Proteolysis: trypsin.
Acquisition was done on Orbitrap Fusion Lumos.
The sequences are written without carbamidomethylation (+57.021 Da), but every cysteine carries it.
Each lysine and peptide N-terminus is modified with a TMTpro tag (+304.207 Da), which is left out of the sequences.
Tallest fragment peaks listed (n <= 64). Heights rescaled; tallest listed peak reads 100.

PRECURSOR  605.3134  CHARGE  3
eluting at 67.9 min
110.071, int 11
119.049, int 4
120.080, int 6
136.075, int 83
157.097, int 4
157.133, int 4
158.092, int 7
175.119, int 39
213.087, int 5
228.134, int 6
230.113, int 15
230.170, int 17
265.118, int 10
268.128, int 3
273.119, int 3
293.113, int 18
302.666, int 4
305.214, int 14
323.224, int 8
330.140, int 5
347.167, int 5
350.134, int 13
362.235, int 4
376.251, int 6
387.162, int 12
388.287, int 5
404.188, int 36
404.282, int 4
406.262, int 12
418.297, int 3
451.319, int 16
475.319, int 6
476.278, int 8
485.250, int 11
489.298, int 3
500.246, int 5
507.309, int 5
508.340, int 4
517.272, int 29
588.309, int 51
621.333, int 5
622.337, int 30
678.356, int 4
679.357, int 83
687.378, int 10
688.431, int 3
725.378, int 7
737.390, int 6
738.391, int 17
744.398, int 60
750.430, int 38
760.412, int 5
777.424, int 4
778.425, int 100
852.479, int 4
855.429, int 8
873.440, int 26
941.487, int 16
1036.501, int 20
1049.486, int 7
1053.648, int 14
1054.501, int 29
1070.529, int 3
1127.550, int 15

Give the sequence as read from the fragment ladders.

Given a precursor m/z of 605.3134 and a charge of 3+, the neutral mass equals 1812.918 Da.

y ladder (C-terminus first), start = water + proton (19.018):
y1 175.119: +156.101 = R
y3 347.167: +172.048 = a gap that fits D + G (order open)
y4 404.188: +57.021 = G
y5 517.272: +113.084 = L/I
y6 588.309: +71.037 = A
y7 687.378: +99.069 = V
y8 744.398: +57.020 = G
y9 873.440: +129.042 = E
y10 1036.501: +163.061 = Y
MH+ - last y ion: 777.42 = an unread stretch

b ions: N-terminus first, starting mass one proton (1.007):
b1 406.262: +405.255 = T with the terminal +304.21
b2 507.309: +101.047 = T
b3 622.337: +115.028 = D
b4 679.357: +57.020 = G
b5 778.425: +99.068 = V
b6 941.487: +163.062 = Y
b7 1070.529: +129.042 = E
b8 1127.550: +57.021 = G

From these steps alone: TTDGVYEGVALG<gap 172.048>R. L is written for L/I.

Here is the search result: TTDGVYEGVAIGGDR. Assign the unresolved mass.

The gap of 172.048 is GD, calculated 172.048.
The whole peptide comes to 1812.918 Da, against 1812.918 measured.

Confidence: firm, 99%
Ion assignments: 136.075 -> immonium Y; 157.097 -> internal GV; 158.092 -> y1-NH3; 175.119 -> y1; 228.134 -> internal GVA; 265.118 -> internal YE-CO; 273.119 -> y2-NH3; 293.113 -> internal YE; 305.214 -> tag ion; 330.140 -> y3-NH3; 347.167 -> y3; 350.134 -> internal YEG; 387.162 -> y4-NH3; 404.188 -> y4; 406.262 -> b1; 489.298 -> b2-H2O; 500.246 -> y5-NH3; 507.309 -> b2; 517.272 -> y5; 588.309 -> y6; 622.337 -> b3; 679.357 -> b4; 687.378 -> y7; 744.398 -> y8; 750.430 -> a5; 760.412 -> b5-H2O; 778.425 -> b5; 855.429 -> y9-H2O; 873.440 -> y9; 941.487 -> b6; 1036.501 -> y10; 1070.529 -> b7; 1127.550 -> b8